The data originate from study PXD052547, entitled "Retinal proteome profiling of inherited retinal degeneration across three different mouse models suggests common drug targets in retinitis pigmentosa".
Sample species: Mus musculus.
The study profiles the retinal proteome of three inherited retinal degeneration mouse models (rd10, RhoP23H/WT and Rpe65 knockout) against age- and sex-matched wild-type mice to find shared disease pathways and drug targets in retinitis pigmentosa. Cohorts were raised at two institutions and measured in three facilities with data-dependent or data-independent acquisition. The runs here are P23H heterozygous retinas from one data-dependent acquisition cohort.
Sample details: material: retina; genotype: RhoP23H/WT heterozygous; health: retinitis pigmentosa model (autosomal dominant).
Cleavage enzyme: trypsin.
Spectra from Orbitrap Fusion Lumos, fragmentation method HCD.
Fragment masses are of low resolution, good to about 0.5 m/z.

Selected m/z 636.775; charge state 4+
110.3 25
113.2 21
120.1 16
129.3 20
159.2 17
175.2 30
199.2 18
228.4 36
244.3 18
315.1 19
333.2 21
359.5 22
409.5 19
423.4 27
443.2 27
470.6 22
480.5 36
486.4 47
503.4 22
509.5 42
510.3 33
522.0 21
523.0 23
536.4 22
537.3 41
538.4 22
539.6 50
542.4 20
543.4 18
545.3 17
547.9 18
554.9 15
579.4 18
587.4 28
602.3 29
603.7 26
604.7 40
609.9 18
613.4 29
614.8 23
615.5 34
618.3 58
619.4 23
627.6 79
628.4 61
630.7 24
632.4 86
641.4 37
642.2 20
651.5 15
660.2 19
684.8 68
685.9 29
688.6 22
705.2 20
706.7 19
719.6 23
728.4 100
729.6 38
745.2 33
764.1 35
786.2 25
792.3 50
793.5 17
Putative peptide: GMGGHGYGGAGDASSGFHGGHFVHMR isolated at M+1 (confidence 0.85)
Formula: C108H151N37O32S2
Monoisotopic mass: 2542.0767 Da
Explained intensity: 22%
Cleavages seen: 8 of 25
Organism: Mus musculus
Residues whose order the peaks leave open: G1-A10, G11-D12, G16-F22, H24-M25
Labelled peaks:
y1 175.2
y3 443.2
y4 542.4
y11++ 641.4
y12++ 684.8
y13++ 728.4
y14++ 764.1
b10++ 423.4
b14-H2O++ 579.4
b12++ or y14+++ 509.5
b7 or b16++ 660.2
Imm-F 120.1